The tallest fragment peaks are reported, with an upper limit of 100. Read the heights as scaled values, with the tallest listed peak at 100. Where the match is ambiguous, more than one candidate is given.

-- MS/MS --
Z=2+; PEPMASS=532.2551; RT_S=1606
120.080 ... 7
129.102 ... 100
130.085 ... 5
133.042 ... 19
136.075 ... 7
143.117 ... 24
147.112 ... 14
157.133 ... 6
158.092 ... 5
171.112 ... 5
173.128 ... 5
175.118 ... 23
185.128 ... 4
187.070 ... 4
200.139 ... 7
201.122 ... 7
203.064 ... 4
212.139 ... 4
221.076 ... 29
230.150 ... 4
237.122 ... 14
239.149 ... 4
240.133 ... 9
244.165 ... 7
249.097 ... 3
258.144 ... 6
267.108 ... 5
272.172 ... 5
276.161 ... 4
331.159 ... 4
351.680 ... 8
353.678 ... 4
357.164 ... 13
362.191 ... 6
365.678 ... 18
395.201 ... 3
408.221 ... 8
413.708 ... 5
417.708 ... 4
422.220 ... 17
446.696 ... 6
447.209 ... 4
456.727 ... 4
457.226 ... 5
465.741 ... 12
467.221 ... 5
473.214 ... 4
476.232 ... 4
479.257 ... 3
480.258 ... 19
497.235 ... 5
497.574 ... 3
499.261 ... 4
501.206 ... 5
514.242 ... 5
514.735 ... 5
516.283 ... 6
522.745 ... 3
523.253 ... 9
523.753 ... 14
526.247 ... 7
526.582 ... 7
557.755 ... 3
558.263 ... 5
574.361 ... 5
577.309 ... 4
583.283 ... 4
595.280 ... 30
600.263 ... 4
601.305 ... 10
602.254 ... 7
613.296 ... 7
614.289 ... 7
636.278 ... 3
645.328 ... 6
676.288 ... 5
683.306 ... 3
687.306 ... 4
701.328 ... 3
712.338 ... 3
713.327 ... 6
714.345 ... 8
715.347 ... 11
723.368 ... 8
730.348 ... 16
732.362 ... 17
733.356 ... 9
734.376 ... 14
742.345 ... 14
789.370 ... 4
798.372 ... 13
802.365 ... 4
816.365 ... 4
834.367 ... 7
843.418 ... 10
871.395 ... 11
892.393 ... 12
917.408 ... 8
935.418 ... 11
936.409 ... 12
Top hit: KTFSHELSD
Posterior probability: 0.99
Elemental formula: C46H70N12O17 | Theoretical neutral mass: 1062.4982 Da | Matched intensity: 26% | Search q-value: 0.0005 | Specificity: one end was not made by the enzyme
Annotation: 221.08 -> y2; 600.26 -> y5; 687.31 -> y6; 834.37 -> y7; 935.42 -> y8; 230.15 -> b2; 601.31 -> b5; 730.35 -> b6; 365.68 -> b6^2+; 422.22 -> b7^2+; 465.74 -> b8^2+; 203.06 -> y2-18; 816.37 -> y7-18; 917.41 -> y8-18; 212.14 -> b2-18; 712.34 -> b6-18; 713.33 -> b6-17; 357.16 -> b6-17^2+; 413.71 -> b7-17^2+; 456.73 -> b8-18^2+; 457.23 -> b8-17^2+; 523.25 -> p-18^2+; 523.75 -> p-17^2+; 473.21 -> internal TFSH; 501.21 -> internal FSHE; 120.08 -> imm. F

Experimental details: This sample is of Cricetulus griseus origin. Sample conditions: strain: CHO-K1 (monoclonal antibody producing); material: cells; medium: SFM-II; treatment: temperature shift to 31 °C. Enzymatic digestion was performed using trypsin. The fragmentation method was HCD, and the measurements were made on Orbitrap Eclipse.